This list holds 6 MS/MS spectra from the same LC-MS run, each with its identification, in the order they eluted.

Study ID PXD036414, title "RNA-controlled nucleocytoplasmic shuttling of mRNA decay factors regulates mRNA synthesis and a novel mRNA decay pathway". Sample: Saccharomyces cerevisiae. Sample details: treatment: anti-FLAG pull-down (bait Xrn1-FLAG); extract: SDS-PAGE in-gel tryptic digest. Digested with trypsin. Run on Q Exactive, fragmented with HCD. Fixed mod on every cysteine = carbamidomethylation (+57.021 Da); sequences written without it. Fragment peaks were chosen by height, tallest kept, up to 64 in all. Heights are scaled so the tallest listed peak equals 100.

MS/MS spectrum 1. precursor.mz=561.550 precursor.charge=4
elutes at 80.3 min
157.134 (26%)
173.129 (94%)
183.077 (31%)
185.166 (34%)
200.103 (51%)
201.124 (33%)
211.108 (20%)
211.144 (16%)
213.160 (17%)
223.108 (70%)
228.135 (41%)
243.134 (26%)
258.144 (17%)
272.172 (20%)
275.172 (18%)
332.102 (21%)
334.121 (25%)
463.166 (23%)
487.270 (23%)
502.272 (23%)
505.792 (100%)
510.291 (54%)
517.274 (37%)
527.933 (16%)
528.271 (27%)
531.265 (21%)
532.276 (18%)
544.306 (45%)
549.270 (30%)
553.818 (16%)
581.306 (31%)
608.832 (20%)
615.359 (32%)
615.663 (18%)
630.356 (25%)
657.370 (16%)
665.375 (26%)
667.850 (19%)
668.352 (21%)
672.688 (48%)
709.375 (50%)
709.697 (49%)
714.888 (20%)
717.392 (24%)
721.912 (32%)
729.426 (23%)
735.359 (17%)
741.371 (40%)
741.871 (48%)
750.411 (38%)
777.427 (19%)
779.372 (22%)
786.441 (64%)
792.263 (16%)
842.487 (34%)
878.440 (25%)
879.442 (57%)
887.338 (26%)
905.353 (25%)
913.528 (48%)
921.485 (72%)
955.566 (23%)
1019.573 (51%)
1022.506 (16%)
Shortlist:
#1 VQGNCIEILKDEKNEVVGAK: very likely, 90%
Annotated peaks: [(201.124, "y2-NH3+"), (211.108, "b2-NH3+"), (228.135, "b2+"), (258.144, "y3-NH3+"), (275.172, "y3+"), (487.270, "y9++"), (608.832, "y11++"), (615.663, "y16+++"), (665.375, "y12++"), (672.688, "y18+++"), (721.912, "y13++"), (777.427, "y14-H2O++"), (786.441, "y14++")]

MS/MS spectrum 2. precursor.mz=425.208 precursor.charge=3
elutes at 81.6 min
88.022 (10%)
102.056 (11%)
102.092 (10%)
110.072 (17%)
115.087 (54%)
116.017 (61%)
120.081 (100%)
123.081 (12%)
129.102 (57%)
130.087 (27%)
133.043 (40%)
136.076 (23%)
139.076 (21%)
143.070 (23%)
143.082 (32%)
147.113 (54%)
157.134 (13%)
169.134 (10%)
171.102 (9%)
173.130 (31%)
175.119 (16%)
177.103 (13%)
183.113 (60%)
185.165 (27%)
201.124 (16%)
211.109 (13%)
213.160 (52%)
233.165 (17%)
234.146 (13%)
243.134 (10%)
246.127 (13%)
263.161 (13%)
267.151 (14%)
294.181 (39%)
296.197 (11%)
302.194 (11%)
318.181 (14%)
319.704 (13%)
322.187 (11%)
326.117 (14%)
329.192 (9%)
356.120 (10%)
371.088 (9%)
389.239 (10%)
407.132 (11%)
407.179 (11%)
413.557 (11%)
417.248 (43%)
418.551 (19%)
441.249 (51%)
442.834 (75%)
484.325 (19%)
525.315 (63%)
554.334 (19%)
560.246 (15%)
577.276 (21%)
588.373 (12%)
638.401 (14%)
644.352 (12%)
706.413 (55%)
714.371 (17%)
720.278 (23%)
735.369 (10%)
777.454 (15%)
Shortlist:
#1 KVDGCCIFFK: near certain, 99%
Annotated peaks: [(120.081, "F immonium"), (129.102, "y1-H2O+"), (130.087, "y1-NH3+"), (133.043, "C(cam) immonium"), (147.113, "y1+"), (294.181, "y2+"), (441.249, "y3+"), (554.334, "y4+"), (560.246, "b5+"), (720.278, "b6+")]

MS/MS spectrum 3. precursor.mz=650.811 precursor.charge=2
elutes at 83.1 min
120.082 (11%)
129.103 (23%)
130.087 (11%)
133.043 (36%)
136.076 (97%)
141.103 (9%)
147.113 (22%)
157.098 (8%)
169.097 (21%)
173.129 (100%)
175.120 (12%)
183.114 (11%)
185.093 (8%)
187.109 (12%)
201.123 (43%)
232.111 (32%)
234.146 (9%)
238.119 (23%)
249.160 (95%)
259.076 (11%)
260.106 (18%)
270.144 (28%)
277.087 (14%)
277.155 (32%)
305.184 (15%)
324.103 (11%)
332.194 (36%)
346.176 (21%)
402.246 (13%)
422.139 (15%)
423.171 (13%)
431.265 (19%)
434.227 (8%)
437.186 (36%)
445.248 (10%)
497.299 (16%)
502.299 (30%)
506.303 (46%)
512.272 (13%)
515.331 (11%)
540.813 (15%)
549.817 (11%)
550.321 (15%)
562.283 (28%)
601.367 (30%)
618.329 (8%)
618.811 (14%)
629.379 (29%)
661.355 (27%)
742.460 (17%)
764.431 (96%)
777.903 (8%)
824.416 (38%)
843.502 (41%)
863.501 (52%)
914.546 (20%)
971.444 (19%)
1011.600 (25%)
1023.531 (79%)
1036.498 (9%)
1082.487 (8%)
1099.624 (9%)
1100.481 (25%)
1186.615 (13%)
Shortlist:
#1 SIEM(+15.99)YVQEASK: near certain, 99%
Annotated peaks: [(129.103, "y1-H2O+"), (130.087, "y1-NH3+"), (136.076, "Y immonium"), (147.113, "y1+"), (173.129, "a2+"), (183.114, "b2-H2O+"), (201.123, "b2+"), (234.146, "y2+"), (305.184, "y3+"), (434.227, "y4+"), (562.283, "y5+"), (618.811, "p-CH4SO++"), (661.355, "y6+"), (824.416, "y7+"), (971.444, "y8+"), (1036.498, "y9-CH4SO+"), (1082.487, "y9-H2O+"), (1100.481, "y9+")]
Likely also present: LYCVYVAVGQK/2 at m/z 650.34, with b2+ 277.155, y3+ 332.194, y4+ 431.265, b3+ 437.186, y5+ 502.299, y6+ 601.367, y7+ 764.431, y8+ 863.501, y9+ 1023.531

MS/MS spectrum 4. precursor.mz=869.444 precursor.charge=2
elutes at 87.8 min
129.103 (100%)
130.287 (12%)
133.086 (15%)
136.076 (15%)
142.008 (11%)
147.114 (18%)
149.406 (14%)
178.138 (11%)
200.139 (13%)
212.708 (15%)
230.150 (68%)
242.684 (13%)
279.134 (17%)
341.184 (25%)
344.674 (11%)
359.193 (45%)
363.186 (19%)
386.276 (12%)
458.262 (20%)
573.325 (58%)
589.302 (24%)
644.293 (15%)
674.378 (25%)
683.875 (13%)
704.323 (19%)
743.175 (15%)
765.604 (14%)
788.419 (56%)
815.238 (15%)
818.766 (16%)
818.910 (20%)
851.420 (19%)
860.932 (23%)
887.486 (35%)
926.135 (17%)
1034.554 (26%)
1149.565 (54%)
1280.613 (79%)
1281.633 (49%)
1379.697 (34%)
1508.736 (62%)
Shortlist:
#1 TKEVMDFVNTPLTDK: near certain, 99%
Annotated peaks: [(129.103, "y1-H2O+"), (147.114, "y1+"), (230.150, "b2+"), (341.184, "b3-H2O+"), (359.193, "b3+"), (363.186, "y3+"), (458.262, "b4+"), (573.325, "y5+"), (589.302, "b5+"), (674.378, "y6+"), (704.323, "b6+"), (788.419, "y7+"), (818.910, "y14++"), (860.932, "p-NH3++"), (887.486, "y8+"), (1034.554, "y9+"), (1149.565, "y10+"), (1280.613, "y11+"), (1379.697, "y12+"), (1508.736, "y13+")]

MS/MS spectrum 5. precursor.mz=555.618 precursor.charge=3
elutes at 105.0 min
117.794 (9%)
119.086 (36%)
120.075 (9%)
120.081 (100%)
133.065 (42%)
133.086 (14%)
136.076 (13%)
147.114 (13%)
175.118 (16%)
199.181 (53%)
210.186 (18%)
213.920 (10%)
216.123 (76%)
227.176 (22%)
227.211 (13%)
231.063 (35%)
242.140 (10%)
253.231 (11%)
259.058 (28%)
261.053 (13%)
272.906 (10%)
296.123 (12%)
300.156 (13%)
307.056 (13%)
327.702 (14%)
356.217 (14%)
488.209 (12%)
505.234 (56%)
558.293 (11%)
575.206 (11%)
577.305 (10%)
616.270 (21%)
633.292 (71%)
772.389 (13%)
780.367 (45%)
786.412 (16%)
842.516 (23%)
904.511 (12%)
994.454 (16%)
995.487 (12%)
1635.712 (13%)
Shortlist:
#1 LIEMALDVFQNSER: near certain, 99%
Annotated peaks: [(120.081, "F immonium"), (175.118, "y1+"), (199.181, "a2+"), (227.176, "b2+"), (300.156, "ALD internal"), (356.217, "b3+"), (488.209, "y4-NH3+"), (505.234, "y4+"), (558.293, "b5+"), (616.270, "y5-NH3+"), (633.292, "y5+"), (780.367, "y6+"), (786.412, "b7+"), (994.454, "y8+")]

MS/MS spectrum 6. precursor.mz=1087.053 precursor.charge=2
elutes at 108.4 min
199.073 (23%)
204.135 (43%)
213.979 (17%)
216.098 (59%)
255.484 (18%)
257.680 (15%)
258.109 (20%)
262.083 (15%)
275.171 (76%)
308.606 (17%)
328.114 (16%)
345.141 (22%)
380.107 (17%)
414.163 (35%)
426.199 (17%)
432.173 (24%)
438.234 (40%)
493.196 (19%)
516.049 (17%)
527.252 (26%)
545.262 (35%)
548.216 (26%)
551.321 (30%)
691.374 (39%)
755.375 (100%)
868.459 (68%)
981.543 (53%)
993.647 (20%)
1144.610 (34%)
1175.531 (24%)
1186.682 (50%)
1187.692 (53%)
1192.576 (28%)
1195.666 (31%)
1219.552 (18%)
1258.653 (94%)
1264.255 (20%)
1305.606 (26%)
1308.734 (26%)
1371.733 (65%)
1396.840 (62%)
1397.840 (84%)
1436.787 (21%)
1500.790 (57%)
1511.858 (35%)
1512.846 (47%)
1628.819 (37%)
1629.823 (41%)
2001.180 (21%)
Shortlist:
#1 TNESLQELNYILGM(+15.99)LYAGK: near certain, 99%
Annotated peaks: [(199.073, "b2-NH3+"), (204.135, "y2+"), (216.098, "b2+"), (258.109, "QE internal"), (275.171, "y3+"), (328.114, "b3-NH3+"), (345.141, "b3+"), (414.163, "b4-H2O+"), (432.173, "b4+"), (438.234, "y4+"), (527.252, "b5-H2O+"), (545.262, "b5+"), (551.321, "y5+"), (691.374, "y7-CH4SO+"), (755.375, "y7+"), (868.459, "y8+"), (981.543, "y9+"), (1144.610, "y10+"), (1175.531, "b10-NH3+"), (1258.653, "y11+"), (1371.733, "y12+"), (1436.787, "y13-CH4SO+"), (1500.790, "y13+"), (1628.819, "y14+"), (1629.823, "y14+ isotope")]